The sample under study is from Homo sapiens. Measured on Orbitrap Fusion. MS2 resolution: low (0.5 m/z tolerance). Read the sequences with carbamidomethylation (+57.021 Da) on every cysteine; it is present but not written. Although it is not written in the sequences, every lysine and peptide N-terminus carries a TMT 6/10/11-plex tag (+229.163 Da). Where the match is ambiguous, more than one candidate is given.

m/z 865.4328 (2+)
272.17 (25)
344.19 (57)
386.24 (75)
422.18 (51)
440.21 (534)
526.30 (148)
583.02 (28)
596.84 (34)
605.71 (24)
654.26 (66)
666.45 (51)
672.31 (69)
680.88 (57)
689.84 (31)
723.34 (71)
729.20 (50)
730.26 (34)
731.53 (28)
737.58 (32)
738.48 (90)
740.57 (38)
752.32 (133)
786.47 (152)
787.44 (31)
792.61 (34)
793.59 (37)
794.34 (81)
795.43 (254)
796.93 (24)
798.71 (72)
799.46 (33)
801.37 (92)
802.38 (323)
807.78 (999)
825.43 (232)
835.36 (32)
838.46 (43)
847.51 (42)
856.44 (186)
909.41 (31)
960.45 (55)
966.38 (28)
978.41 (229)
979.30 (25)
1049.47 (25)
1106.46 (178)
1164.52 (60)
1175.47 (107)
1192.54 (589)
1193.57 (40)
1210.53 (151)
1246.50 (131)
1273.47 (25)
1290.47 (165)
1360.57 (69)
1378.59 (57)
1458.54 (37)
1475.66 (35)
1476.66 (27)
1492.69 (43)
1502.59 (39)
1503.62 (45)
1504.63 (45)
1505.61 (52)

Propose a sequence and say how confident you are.
* RAS[Phospho]GAPSAGPEPAPR 0.98

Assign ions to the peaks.
272.17 is y2; 386.24 is b1; 422.18 is y4-H2O; 440.21 is y4; 526.30 is b3-H3PO4; 596.84 is b11-H3PO4²⁺; 654.26 is b5-H3PO4; 680.88 is b13-H3PO4²⁺; 723.34 is y7; 752.32 is b5; 794.34 is y8; 838.46 is b7-H3PO4; 856.44 is p-H2O²⁺; 909.41 is b8-H3PO4; 960.45 is y10-H2O; 966.38 is b9-H3PO4; 978.41 is y10; 979.30 is y10 M+1; 1049.47 is y11; 1106.46 is y12; 1175.47 is y13-H3PO4; 1192.54 is b11-H3PO4; 1193.57 is b11-H3PO4 M+1; 1246.50 is y14-H3PO4; 1290.47 is b11; 1360.57 is b13-H3PO4; 1458.54 is b13

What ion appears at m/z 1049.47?
The ion at m/z 1049.47 is y11, corresponding to the last 11 residues (APSAGPEPAPR), charge 1+.

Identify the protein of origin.
Perilipin-1 (PLIN1, O60240), residues 434 to 448.

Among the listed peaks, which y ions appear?
y2, y4, y7, y8, y10, y11 and y12.

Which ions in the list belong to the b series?
b1, b5, b11 and b13.